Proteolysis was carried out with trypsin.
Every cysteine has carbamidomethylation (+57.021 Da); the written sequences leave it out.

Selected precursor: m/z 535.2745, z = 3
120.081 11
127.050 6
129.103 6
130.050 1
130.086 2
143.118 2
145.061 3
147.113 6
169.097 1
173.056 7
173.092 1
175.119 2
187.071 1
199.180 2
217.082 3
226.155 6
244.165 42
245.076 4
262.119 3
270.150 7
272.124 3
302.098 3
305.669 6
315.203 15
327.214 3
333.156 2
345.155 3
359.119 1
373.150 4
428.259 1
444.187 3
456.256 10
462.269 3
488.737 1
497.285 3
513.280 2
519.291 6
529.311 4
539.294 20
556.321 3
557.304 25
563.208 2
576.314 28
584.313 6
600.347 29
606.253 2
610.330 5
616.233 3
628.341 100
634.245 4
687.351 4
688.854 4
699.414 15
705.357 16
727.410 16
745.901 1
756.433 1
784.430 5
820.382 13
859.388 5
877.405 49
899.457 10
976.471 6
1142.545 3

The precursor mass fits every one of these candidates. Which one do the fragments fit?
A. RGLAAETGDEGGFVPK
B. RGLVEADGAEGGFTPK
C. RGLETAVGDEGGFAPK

C, namely RGLETAVGDEGGFAPK. Matching b and y ions: 3 for A, 3 for B and 19 for C.

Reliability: 0.99
Ions assigned: y(1) = 147.113, y(2) = 244.165, y(3) = 315.203, y(4) = 462.269, y(5) = 519.291, y(6) = 576.314, y(7) = 705.357, y(8) = 820.382, y(9) = 877.405, y(10) = 976.471, y(10)²⁺ = 488.737, b(3) = 327.214, b(4) = 456.256, b(5) = 557.304, b(6) = 628.341, b(7) = 727.410, b(8) = 784.430, b(9) = 899.457, b(12) = 1142.545, y(1)-H2O = 129.103, y(1)-NH3 = 130.086, y(2)-H2O = 226.155, y(7)-H2O = 687.351, y(9)-H2O = 859.388, b(5)-H2O = 539.294, b(5)-H2O²⁺ = 270.150, b(6)-H2O = 610.330, b(6)-H2O²⁺ = 305.669, a(4) = 428.259, a(5) = 529.311, a(6) = 600.347, a(7) = 699.414, a(8) = 756.433, internal-GD-CO = 145.061, internal-AP = 169.097, internal-GD = 173.056, internal-TA = 173.092, internal-EG = 187.071, internal-DE-CO = 217.082, internal-DE = 245.076, internal-GGF = 262.119, internal-VGD = 272.124, internal-GDE = 302.098, internal-GGFA = 333.156, internal-GDEG = 359.119, imm. F = 120.081